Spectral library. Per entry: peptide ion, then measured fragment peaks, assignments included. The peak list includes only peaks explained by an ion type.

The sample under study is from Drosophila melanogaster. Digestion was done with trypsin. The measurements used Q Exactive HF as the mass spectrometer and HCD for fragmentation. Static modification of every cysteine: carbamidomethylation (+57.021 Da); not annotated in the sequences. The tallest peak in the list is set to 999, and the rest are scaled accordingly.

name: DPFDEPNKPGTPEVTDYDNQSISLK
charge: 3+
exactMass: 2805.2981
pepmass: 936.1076
ms2:
  199.108: 284  # TP internal
  212.103: 337  # PN internal
  213.087: 478  # b2+
  217.134: 102  # PF-CO internal
  227.102: 733  # EP internal
  245.128: 110  # PF internal
  256.130: 108  # PGT internal
  260.197: 95  # y2+
  326.171: 304  # PEV internal
  340.197: 634  # PNK internal
  342.144: 94  # b3-H2O+
  347.229: 637  # y3+
  360.155: 557  # b3+
  460.313: 114  # y4+
  475.183: 682  # b4+
  542.245: 88  # PEVTD internal
  547.345: 275  # y5+
  576.234: 83  # a5+
  595.320: 629  # PNKPGT internal
  604.226: 935  # b5+
  789.450: 538  # y7+
  804.890: 137  # y14++
  904.482: 570  # y8+
  932.453: 240  # y17++
  943.408: 109  # b8+
  1067.536: 700  # y9+
  1093.039: 127  # y20-H2O++
  1102.050: 349  # y20++
  1158.060: 133  # y21-NH3++
  1164.545: 95  # y10-H2O+
  1180.542: 236  # b11-H2O+
  1181.524: 84  # b11-NH3+
  1182.566: 723  # y10+
  1198.548: 301  # b11+
  1224.080: 137  # y22++
  1265.604: 92  # y11-H2O+
  1266.614: 99  # y11-H2O+ 13C
  1283.614: 999  # y11+
  1297.615: 106  # y23++
  1382.673: 394  # y12+
  1424.636: 118  # b13+
  1608.775: 578  # y14+
  1863.888: 274  # y17+
Probability: 0.99

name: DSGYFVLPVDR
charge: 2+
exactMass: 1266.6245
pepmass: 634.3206
ms2:
  120.081: 343  # F immonium
  136.076: 966  # Y immonium
  175.119: 573  # y1+
  185.056: 139  # b2-H2O+
  203.067: 94  # b2+
  242.078: 575  # b3-H2O+
  260.088: 88  # b3+
  486.267: 892  # y4+
  599.351: 680  # y5+
  698.421: 680  # y6+
  845.490: 999  # y7+
Probability: 0.99

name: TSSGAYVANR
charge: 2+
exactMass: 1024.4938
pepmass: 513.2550
ms2:
  74.061: 100  # a1+
  136.076: 999  # Y immonium
  161.092: 134  # a2+
  171.077: 77  # b2-H2O+
  175.119: 890  # y1+
  189.087: 130  # b2+
  360.200: 73  # y3+
  459.264: 143  # y4+
  622.331: 228  # y5+
  693.375: 85  # y6+
  750.383: 93  # y7+
  837.422: 233  # y8+
Probability: 0.99

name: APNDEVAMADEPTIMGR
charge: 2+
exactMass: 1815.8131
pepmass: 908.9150
ms2:
  141.102: 117  # a2+
  169.097: 90  # b2+
  175.119: 63  # y1+
  212.103: 120  # PN internal
  230.077: 44  # ND internal
  232.140: 101  # y2+
  283.140: 37  # b3+
  327.130: 288  # PND internal
  359.119: 68  # NDE internal
  363.181: 110  # y3+
  398.167: 204  # b4+
  415.181: 17  # DEVA internal
  456.173: 263  # PNDE internal
  458.187: 29  # NDEV internal
  499.213: 77  # a5+
  509.197: 56  # b5-H2O+
  510.180: 78  # b5-NH3+
  527.207: 230  # b5+
  555.241: 144  # PNDEV internal
  598.282: 160  # a6+
  608.264: 62  # b6-H2O+
  609.253: 53  # b6-NH3+
  626.276: 161  # b6+
  669.319: 43  # a7+
  674.366: 421  # y6+
  679.305: 42  # b7-H2O+
  697.315: 80  # b7+
  785.405: 57  # y7-H2O+
  803.408: 489  # y7+
  828.357: 43  # b8+
  918.435: 291  # y8+
  989.472: 502  # y9+
  1120.513: 546  # y10+
  1191.551: 999  # y11+
  1290.620: 350  # y12+
  1419.667: 143  # y13+
  1534.685: 106  # y14+
  1648.736: 110  # y15+
Probability: 0.99